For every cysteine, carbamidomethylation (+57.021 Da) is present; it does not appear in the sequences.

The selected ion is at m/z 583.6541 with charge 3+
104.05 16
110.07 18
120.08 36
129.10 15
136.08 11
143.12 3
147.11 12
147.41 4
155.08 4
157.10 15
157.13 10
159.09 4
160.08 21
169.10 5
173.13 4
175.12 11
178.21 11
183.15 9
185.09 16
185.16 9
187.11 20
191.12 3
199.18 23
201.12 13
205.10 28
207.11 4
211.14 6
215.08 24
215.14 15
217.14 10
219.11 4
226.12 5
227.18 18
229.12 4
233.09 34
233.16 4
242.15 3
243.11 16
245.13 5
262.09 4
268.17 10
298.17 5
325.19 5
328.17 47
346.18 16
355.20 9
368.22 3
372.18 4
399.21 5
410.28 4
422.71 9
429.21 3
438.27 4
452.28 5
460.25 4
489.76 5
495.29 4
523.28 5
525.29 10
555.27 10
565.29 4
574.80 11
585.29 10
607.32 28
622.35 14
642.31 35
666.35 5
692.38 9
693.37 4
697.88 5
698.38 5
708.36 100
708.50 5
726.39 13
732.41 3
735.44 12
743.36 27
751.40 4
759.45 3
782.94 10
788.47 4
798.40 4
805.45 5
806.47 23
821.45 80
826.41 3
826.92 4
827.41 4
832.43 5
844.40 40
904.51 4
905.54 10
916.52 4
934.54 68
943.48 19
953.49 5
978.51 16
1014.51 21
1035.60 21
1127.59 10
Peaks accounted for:
immonium H 110.07
immonium W 159.09
y1 175.12
a2 183.15
b2 211.14
b3 268.17
b4 355.20
y6(2+) 372.18
y3 399.21
y7(2+) 422.71
internal PAVLA 452.28
a6 495.29
b6 523.28
y4 585.29
b7 622.35
y5 642.31
y13(2+) 697.88
y13(2+)+i 698.38
b8 735.44
y6 743.36
b9-H2O 788.47
b9 806.47
y7-H2O 826.41
y7 844.40
b10 905.54
y8 943.48
y9 1014.51
y10 1127.59
Proposed peptide: PLGSPAVLAVTTGWSHR - 0.99
PTMs: none
Formula: C79H125N23O22
Mass error: +2.0 ppm
Explained intensity: 26%
Cleavages seen: 13 of 16
Measured neutral mass: 1747.940 Da
Cleavage: one end was not made by the enzyme

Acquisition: Sample details: run type: standard; material: synthetic tryptic peptide pool. Peptides were fragmented with HCD and the spectra were recorded on Orbitrap Fusion ETD. No biological sample was used; the peptides were synthesised.